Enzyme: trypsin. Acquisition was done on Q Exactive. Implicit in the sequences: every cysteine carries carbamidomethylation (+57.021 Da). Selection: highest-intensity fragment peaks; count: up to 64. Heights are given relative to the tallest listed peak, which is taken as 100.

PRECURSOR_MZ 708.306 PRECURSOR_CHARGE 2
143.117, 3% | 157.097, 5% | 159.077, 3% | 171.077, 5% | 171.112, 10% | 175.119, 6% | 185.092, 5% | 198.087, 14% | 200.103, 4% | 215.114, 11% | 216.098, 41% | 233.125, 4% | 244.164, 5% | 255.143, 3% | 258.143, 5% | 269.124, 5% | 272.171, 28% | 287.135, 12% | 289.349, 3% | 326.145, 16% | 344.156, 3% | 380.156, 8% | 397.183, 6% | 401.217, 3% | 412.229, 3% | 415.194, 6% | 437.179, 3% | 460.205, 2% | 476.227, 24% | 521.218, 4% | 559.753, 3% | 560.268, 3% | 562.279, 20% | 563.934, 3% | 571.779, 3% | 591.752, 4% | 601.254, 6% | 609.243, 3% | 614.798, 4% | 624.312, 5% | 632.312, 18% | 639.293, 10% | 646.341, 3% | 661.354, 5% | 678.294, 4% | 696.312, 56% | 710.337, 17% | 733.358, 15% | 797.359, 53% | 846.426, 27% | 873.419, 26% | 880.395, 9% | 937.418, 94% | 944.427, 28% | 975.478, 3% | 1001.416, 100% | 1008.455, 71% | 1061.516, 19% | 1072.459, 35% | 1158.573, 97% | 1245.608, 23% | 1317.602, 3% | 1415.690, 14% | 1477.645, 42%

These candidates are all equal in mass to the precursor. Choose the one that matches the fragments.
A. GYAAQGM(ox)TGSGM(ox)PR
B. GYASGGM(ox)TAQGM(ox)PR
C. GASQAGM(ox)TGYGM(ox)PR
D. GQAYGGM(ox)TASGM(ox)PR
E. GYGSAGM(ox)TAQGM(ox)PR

C
Count the b and y ions that match: 3 for A, 3 for B, 11 for C, 3 for D and 3 for E.

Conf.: high, 99%
Labelled peaks: 175.119 -> y1 | 198.087 -> b3-H2O | 216.098 -> b3 | 255.143 -> y2-NH3 | 269.124 -> internal ASQ-H2O | 272.171 -> y2 | 287.135 -> internal ASQ | 326.145 -> b4-H2O | 344.156 -> b4 | 397.183 -> b5-H2O | 412.229 -> y4-CH4SO | 415.194 -> b5 | 476.227 -> y4 | 591.752 -> y11-H2O(2+) | 632.312 -> y6-CH4SO | 639.293 -> y5 | 696.312 -> y6 | 733.358 -> y7-CH4SO | 797.359 -> y7 | 880.395 -> y8-CH4SO | 937.418 -> y9-CH4SO | 1001.416 -> y9 | 1008.455 -> y10-CH4SO | 1072.459 -> y10